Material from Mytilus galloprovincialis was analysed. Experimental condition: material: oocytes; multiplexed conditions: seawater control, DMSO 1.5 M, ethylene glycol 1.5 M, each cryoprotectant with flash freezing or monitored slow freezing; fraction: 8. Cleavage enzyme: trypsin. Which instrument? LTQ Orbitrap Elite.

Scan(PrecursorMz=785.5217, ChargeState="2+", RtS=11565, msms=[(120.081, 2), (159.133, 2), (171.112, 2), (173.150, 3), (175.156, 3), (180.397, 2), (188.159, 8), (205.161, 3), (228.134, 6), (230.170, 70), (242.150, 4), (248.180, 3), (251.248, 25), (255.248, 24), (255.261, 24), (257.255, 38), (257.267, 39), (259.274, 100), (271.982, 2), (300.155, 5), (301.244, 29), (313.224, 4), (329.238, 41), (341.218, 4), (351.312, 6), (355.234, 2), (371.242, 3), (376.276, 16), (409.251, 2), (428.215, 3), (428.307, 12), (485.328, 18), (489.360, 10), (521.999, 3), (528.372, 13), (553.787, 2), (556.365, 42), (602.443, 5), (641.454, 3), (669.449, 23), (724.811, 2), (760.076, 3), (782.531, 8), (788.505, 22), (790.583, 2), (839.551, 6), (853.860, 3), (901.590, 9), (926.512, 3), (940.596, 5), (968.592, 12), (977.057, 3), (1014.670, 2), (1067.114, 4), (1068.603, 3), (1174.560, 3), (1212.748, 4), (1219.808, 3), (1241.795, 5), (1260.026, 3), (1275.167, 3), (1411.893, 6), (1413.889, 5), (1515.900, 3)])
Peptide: [TMT6plex]-VVGAIIGELLK[TMT6plex] [0.99]
Bond coverage: 10 of 10
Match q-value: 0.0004
Protein match: Lipase domain-containing protein (MGAL_10B014635, A0A8B6HBJ5)
Organism: Mytilus galloprovincialis
Peak identities: 228.134 [int VGA] | 230.170 [tag ion] | 242.150 [int GAI] | 300.155 [int IGE] | 301.244 [a1] | 329.238 [b1] | 341.218 [int VGAI] | 355.234 [int GAII] | 376.276 [y1] | 428.307 [b2] | 485.328 [b3] | 489.360 [y2] | 528.372 [a4] | 556.365 [b4] | 602.443 [y3] | 641.454 [a5] | 669.449 [b5] | 782.531 [b6] | 788.505 [y5] | 839.551 [b7] | 901.590 [y6] | 940.596 [a8] | 968.592 [b8] | 1014.670 [y7] | 1241.795 [y10]